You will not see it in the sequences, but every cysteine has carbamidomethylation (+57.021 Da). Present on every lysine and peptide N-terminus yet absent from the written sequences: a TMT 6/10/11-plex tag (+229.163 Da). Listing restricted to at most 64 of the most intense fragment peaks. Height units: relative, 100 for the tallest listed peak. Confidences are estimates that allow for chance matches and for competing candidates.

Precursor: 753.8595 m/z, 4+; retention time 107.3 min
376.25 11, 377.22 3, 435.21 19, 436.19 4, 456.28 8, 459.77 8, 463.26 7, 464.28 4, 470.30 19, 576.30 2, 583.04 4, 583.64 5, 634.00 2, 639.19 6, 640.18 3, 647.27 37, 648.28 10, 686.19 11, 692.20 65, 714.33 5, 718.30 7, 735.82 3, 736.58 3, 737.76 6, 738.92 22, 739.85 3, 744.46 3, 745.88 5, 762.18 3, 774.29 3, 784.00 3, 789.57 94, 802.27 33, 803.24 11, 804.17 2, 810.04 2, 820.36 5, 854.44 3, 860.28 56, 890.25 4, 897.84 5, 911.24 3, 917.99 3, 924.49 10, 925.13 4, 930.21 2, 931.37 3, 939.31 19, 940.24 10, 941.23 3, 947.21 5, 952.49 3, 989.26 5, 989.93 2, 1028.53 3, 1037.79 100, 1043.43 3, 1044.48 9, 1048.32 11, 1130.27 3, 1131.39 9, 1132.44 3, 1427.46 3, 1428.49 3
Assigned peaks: 435.21 -> y3, 647.27 -> y5, 762.18 -> y6, 459.77 -> y7++, 745.88 -> y11++, 924.49 -> y14++, 1037.79 -> y16++, 692.20 -> y16+++, 639.19 -> b3, 802.27 -> b4, 939.31 -> b5, 470.30 -> b5++, 1048.32 -> b14++, 789.57 -> b16+++, 860.28 -> b18+++, 774.29 -> a4, 686.19 -> y16-H2O+++ or y16-NH3+++, 436.19 -> y3 iso1, 640.18 -> b3 iso1, 648.28 -> y5 iso1, 803.24 -> b4 iso1, 940.24 -> b5 iso1
Possible sequences:
  DFFYHPETQQYFFDRDPDIFR - near certain
Mods: only the fixed ones
Error: +0.2 ppm
Matched intensity: 74%
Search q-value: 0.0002
Species: Mus musculus
Precursor neutral mass: 3011.409 Da
Order not shown by the fragments: D1-F3, P6-E7, T8-Q10, Y11-D14, P17-D18, I19-R21

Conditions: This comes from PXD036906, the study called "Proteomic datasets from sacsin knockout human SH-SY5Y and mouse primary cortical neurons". Species: Mus musculus. Digestion of the proteins employed trypsin. Note that fragmentation was by CID. Expect fragment mass errors of up to 0.5 m/z.